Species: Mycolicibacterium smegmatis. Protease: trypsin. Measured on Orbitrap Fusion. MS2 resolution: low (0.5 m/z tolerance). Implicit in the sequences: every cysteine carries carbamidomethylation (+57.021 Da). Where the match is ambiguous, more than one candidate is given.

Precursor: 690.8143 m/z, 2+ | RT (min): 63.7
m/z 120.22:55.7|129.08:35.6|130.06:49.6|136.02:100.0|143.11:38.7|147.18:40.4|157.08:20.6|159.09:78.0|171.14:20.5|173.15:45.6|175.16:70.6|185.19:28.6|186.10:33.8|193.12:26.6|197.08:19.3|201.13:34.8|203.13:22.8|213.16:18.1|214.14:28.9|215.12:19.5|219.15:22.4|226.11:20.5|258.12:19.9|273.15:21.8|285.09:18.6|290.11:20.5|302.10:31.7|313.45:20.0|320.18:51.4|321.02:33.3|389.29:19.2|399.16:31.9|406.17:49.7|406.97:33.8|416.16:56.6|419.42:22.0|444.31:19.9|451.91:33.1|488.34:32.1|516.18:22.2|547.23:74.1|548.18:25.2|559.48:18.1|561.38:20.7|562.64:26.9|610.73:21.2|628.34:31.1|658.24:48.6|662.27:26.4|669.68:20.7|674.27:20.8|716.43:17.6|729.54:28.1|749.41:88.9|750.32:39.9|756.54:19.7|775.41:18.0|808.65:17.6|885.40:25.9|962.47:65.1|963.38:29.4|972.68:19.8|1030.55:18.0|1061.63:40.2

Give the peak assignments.
175.16 is y1 +R; 416.16 is y4 +PGS; 547.23 is y5 +M; 662.27 is y6 +D; 749.41 is y7 +S; 962.47 is y9 +NV; 1061.63 is y10 +V; 173.15 is b2 +DG; 320.18 is b3 +F; 157.08 is y1-H2O; 516.18 is b5-NH3; 120.22 is imm. F; 548.18 is y5 13C; 750.32 is y7 13C; 963.38 is y9 13C

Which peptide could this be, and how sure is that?
* DGFVNVSDMPGSR: almost certain